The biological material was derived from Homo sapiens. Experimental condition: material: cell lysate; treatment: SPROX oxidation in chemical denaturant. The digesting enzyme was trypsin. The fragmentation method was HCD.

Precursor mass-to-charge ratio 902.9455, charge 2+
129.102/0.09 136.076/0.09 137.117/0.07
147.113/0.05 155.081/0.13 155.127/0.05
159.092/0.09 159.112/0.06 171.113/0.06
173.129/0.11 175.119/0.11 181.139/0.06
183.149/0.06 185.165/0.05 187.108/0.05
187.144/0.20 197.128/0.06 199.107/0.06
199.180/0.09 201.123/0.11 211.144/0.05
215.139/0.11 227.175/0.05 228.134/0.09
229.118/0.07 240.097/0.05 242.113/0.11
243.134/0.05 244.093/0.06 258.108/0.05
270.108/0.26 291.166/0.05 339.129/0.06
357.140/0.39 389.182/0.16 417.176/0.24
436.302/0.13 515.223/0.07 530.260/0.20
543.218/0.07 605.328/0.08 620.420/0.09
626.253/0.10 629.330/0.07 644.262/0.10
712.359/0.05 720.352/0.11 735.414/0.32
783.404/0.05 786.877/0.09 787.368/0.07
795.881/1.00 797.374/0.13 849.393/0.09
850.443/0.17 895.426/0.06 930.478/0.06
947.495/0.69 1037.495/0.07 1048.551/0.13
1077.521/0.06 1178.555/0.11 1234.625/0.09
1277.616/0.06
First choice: TLPGSDWTPN(deam)AQFITR
Probability correct: 90%
Not ruled out: -
Modified residues: deamidation on N10; Chemical formula: C81H121N21O26; Calculated mass: 1803.8792 Da; Explained intensity: 52%; Cleavages seen: 7 of 15; Protein: Methionine--tRNA ligase, cytoplasmic (MARS1, P56192); Residues: 468-483
Assigned peaks: 175.119 [y_1], 735.414 [y_6], 850.443 [y_7], 947.495 [y_8], 1048.551 [y_9], 1234.625 [y_10], 795.881 [y_14 2+], 215.139 [b_2], 786.877 [y_14-H2O 2+], 787.368 [y_14-NH3 2+], 197.128 [b_2-H2O], 187.144 [a_2], 155.081 [int. PG], 171.113 [int. TP-CO], 183.149 [int. LP-CO], 199.107 [int. TP], 211.144 [int. LP], 242.113 [int. PGS], 357.140 [int. PGSD], 543.218 [int. PGSDW], 159.092 [immonium W]